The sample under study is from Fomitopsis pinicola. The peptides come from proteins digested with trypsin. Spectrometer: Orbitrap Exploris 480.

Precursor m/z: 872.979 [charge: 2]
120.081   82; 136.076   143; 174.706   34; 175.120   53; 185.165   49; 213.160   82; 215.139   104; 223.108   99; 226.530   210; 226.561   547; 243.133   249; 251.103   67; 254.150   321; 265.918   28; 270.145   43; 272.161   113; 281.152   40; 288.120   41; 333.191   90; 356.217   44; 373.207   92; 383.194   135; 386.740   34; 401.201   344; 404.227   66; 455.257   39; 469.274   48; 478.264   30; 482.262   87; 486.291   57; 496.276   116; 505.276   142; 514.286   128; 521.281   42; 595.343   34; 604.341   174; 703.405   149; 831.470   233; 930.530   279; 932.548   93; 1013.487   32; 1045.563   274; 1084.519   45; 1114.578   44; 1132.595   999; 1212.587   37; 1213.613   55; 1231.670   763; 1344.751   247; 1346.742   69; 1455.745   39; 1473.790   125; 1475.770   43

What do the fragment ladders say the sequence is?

For the precursor at m/z 872.979 in charge state 2+, the neutral mass is 1743.943 Da.

In the y series, reading runs from the C-terminus and begins at water plus a proton (19.018):
y1 175.120: +156.102 = R
y3 333.191: +158.071 = a gap consistent with A + S, or G + T
y4 404.227: +71.036 = A
y5 505.276: +101.049 = T
y6 604.341: +99.065 = V
y7 703.405: +99.064 = V
y8 831.470: +128.065 = Q
y9 930.530: +99.060 = V
y10 1045.563: +115.033 = D
y11 1132.595: +87.032 = S
y12 1231.670: +99.075 = V
y13 1344.751: +113.081 = L/I
y14 1473.790: +129.039 = E
Beyond the last y ion, up to the whole peptide (MH+): 271.16 = residues not identified by this step

b series, read from the N-terminus, starting from a proton (1.007):
b ion 272.161: +271.154 = residues not identified by this step
b ion 401.201: +129.040 = E
b ion 514.286: +113.085 = L/I

These singly charged ions give only part of the sequence: [271.154 Da]ELVSDVQVVTA[158.071 Da]R. I and L are not distinguished.

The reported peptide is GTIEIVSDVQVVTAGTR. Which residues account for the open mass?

271.154 = GTI (calculated 271.153)
158.071 = GT (calculated 158.069)
The peptide's calculated mass is 1743.937 Da.

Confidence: firm, 99%
What each peak is:
y(1)	175.12
int IV-CO	185.17
int IV	213.16
int TI	215.14
int IE	243.13
b(3)-H2O	254.15
b(3)	272.16
y(3)	333.19
int IEI	356.22
a(4)	373.21
b(4)-H2O	383.19
b(4)	401.20
y(4)	404.23
a(5)	486.29
b(5)-H2O	496.28
y(5)	505.28
b(5)	514.29
b(6)-H2O	595.34
y(6)	604.34
y(7)	703.41
y(8)	831.47
y(9)	930.53
y(10)	1045.56
y(11)-H2O	1114.58
y(11)	1132.60
y(12)	1231.67
y(13)	1344.75
y(14)	1473.79